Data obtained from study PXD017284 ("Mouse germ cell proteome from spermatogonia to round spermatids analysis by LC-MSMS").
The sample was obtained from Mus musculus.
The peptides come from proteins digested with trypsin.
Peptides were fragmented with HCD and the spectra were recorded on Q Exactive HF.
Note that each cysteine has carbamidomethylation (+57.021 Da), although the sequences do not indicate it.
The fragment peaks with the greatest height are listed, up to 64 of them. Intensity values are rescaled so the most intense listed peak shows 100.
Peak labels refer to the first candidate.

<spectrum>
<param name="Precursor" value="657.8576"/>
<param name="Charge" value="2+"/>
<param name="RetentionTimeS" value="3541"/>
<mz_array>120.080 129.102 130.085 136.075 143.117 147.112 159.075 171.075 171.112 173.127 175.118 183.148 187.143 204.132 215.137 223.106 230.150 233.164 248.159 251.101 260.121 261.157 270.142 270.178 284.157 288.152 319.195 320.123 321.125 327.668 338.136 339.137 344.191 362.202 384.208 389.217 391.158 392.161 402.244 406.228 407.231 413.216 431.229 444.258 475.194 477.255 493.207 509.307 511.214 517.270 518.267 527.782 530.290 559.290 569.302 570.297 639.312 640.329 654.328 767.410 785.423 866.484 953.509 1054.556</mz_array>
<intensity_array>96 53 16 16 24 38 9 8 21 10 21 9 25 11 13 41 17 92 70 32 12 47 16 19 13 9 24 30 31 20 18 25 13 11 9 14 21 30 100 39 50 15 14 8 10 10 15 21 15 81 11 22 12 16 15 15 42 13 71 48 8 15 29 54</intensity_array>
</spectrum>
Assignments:
- 175.118: y(1) +R
- 402.244: y(4) +GLG
- 517.270: y(5) +N(+0.98)
- 654.328: y(6) +H
- 327.668: y(6)++
- 767.410: y(7) +L
- 384.208: y(7)++
- 866.484: y(8) +V
- 953.509: y(9) +S
- 477.255: y(9)++
- 1054.556: y(10) +T
- 527.782: y(10)++
- 261.157: b(2) +FL
- 362.202: b(3) +T
- 344.191: b(3)-H2O
- 431.229: b(4)-H2O
- 530.290: b(5)-H2O
- 233.164: a(2)
- 143.117: internal GL-CO
- 171.112: internal GL
- 187.143: internal LT-CO
- 215.137: internal LT
- 270.142: internal TSV-H2O
- 288.152: internal TSV
- 120.080: immonium F
Top hit: FLTSVLHN(+0.98)GLGR (almost certain, 99%)
Modifications: deamidation on N8; Formula: C59H95N17O17; Cleavages seen: 8 of 11; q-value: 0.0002; Protein's organism: Mus musculus